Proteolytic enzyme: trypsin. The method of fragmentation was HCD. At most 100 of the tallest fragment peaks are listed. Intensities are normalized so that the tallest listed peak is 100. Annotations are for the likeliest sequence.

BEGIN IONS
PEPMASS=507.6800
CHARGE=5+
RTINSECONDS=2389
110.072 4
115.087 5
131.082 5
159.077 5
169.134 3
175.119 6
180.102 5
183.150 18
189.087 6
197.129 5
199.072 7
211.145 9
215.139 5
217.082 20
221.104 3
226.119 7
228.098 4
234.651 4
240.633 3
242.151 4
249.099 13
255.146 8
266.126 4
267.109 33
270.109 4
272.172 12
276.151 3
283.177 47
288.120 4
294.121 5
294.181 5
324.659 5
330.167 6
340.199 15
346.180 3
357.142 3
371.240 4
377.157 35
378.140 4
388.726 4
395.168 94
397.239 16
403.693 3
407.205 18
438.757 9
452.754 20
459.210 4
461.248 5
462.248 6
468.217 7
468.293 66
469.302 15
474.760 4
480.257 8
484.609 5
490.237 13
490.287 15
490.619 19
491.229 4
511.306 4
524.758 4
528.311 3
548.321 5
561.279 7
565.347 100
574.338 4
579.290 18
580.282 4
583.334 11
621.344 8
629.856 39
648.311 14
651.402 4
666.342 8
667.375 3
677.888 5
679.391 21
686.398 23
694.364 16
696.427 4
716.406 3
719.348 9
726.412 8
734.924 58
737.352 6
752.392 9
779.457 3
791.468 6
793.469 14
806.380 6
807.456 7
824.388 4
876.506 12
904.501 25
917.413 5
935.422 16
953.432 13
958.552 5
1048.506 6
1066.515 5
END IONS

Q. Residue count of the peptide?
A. It has 24 residues.

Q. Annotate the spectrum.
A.
Imm-H: 110.072
internal AS-CO: 131.082
internal AS: 159.077
internal PV-CO: 169.134
y1: 175.119
internal LP-CO: 183.150
internal SE-CO: 189.087
internal PV: 197.129
internal SE-H2O: 199.072
internal LP: 211.145
internal SE: 217.082
internal PQ: 226.119
y4 2+: 234.651
internal QL: 242.151
b2-H2O: 249.099
y2-NH3: 255.146
internal HQ: 266.126
b2: 267.109
internal ASE-H2O: 270.109
y2: 272.172
y5 2+: 283.177
internal ASE: 288.120
internal PPV: 294.181
b6-H2O 2+: 324.659
internal SEL: 330.167
y3: 371.240
b3-H2O: 377.157
b3-NH3: 378.140
b3: 395.168
b8-H2O 2+: 403.693
b9-H2O 2+: 468.217
y4: 468.293
b4-H2O: 490.237
y14 3+: 490.287
y14 3+ 13C: 490.619
b4-NH3: 491.229
b10-H2O 2+: 524.758
y5-NH3: 548.321
b5-H2O: 561.279
y5: 565.347
b5: 579.290
y12-NH3 2+: 621.344
y12 2+: 629.856
b6-H2O: 648.311
y13-NH3 2+: 677.888
y13 2+: 686.398
b7-H2O: 719.348
y14-NH3 2+: 726.412
y14 2+: 734.924
b7: 737.352
y15 2+: 791.468
b8-H2O: 806.380
b8: 824.388
b9-H2O: 935.422
b9: 953.432
y9: 958.552
b10-H2O: 1048.506
b10: 1066.515

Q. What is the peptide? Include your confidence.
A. EHQLASASELPLGSRPAPQPPVPR
Estimated confidence: 90%

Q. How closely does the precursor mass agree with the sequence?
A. The error is +9.3 ppm relative to the theoretical m/z of 507.6753.